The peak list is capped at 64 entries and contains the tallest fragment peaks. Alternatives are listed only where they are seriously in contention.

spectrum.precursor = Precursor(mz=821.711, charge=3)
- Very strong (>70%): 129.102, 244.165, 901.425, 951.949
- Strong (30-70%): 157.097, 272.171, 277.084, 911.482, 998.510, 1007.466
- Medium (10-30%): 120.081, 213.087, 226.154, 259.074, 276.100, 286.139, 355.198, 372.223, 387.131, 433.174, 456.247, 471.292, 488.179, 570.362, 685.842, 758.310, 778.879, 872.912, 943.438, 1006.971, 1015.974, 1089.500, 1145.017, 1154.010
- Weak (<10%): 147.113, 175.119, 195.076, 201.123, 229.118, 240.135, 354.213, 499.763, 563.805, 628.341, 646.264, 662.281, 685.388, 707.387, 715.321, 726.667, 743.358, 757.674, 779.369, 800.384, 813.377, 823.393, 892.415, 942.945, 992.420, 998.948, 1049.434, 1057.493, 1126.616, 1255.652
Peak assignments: 129.102 [a2]; 147.113 [y1]; 157.097 [b2]; 201.123 [VE-CO internal]; 226.154 [y2-H2O]; 229.118 [VE internal]; 244.165 [y2]; 259.074 [EM[Oxidation]-H2O internal]; 276.100 [M[Oxidation]Q internal]; 277.084 [EM[Oxidation] internal]; 286.139 [b3]; 354.213 [y3-H2O]; 355.198 [y3-NH3]; 372.223 [y3]; 433.174 [b4]; 456.247 [y8++]; 471.292 [y4]; 499.763 [y9++]; 563.805 [y10++]; 570.362 [y5]; 662.281 [b6]; 685.388 [y6]; 685.842 [y12++]; 726.667 [y20+++]; 743.358 [y13++]; 778.879 [y14++]; 813.377 [y15-H2O++]; 872.912 [y16++]; 892.415 [y17-H2O++]; 901.425 [y17++]; 911.482 [y8]; 942.945 [y18-H2O++]; 943.438 [y18-NH3++]; 951.949 [y18++]; 998.510 [y9]; 1006.971 [y19-H2O++]; 1007.466 [y19-NH3++]; 1015.974 [y19++]; 1057.493 [y20-CH4SO++]; 1089.500 [y20++]; 1126.616 [y10]; 1145.017 [y21-H2O++]; 1154.010 [y21++]; 1255.652 [y11]
Leading candidate: GVEM[Oxidation]QTGTSADDEKSPEDVVQPK [99%]
Chemical formula: C100H163N27O43S
Theoretical neutral mass: 2462.1119 Da
Share of listed intensity explained: 81%
Bonds covered: 19 of 22
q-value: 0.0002
Precursor neutral mass: 2462.111 Da
Residues the ladder does not order: G1-V2, T8-S9, P16-E17

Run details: The proteins had been digested by trypsin. Dissociation method: HCD.